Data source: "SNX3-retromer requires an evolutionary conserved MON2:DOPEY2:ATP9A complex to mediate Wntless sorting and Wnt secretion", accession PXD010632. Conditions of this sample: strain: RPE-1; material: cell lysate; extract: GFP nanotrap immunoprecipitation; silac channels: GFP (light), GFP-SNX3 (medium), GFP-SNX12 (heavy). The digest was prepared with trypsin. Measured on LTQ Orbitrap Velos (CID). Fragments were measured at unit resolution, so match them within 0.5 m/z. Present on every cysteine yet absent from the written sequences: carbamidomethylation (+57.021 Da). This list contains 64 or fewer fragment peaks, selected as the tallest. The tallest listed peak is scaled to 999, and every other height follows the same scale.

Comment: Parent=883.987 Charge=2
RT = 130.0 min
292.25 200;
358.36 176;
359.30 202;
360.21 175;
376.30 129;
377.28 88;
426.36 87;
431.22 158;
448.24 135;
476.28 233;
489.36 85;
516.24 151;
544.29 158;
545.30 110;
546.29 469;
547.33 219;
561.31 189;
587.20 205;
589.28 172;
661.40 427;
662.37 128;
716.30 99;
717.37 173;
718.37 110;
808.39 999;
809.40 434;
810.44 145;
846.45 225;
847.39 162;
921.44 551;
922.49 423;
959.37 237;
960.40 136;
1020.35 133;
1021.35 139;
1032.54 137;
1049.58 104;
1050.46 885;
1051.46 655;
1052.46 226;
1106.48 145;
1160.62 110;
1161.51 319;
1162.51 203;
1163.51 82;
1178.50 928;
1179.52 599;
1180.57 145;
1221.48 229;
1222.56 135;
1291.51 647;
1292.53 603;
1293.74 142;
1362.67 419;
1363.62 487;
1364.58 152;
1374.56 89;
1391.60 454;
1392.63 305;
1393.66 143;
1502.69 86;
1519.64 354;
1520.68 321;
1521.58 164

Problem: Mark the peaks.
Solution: 808.39 y7 | 1178.50 y10 | 1050.46 y9 | 1051.46 y9+i | 1291.51 y11 | 1292.53 y11+i | 1179.52 y10+i | 921.44 y8 | 546.29 y5 | 1391.60 b13 | 809.40 y7+i | 661.40 y6 | 1362.67 y12 | 1519.64 b14 | 1520.68 b14+i | 1161.51 y10-17 | 1392.63 b13+i | 959.37 b9 | 476.28 b5 | 1221.48 b11 | 846.45 b8 | 547.33 y5+i | 1162.51 y10-17+i | 561.31 a6 | 717.37 b7 | 589.28 b6 | 1106.48 b10 | 960.40 b9+i | 1222.56 b11+i | 448.24 a5 | 662.37 y6+i | 1374.56 b13-17 | 1502.69 b14-17 | 489.36 y4

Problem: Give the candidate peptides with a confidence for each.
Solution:
1) YGALALQEIFDGIQPK(+4.03) (0.99)

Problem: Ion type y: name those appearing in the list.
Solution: y4, y5, y6, y7, y8, y9, y10, y11 and y12.